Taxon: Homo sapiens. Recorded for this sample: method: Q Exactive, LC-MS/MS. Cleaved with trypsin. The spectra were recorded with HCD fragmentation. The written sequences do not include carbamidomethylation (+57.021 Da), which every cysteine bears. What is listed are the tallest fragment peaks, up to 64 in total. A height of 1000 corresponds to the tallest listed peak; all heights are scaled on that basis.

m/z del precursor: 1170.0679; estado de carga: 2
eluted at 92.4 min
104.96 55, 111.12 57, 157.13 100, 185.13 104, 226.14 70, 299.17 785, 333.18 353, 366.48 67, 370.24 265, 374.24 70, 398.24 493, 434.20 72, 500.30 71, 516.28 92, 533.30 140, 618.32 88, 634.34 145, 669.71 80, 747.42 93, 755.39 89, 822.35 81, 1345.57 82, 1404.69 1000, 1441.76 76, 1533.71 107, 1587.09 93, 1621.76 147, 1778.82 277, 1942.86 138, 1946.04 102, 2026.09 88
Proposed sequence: AINVYGTSEPSQESELTTVGEK
Estimated confidence: high
Mods: none | Chemical formula: C99H159N25O40 | Calculated monoisotopic mass: 2338.1176 Da | Mass error: +1.6 ppm | Bond coverage: 11 of 21 | Residues the ladder does not order: A1-I2, T7-S8, P10-E15, T18-V19, G20-K22
Ion assignments:
1404.69 y13
299.17 b3
398.24 b4
333.18 y3
1778.82 y17
370.24 a4
634.34 y6
533.30 y5
1533.71 y14
185.13 b2
157.13 a2
747.42 y7
618.32 b6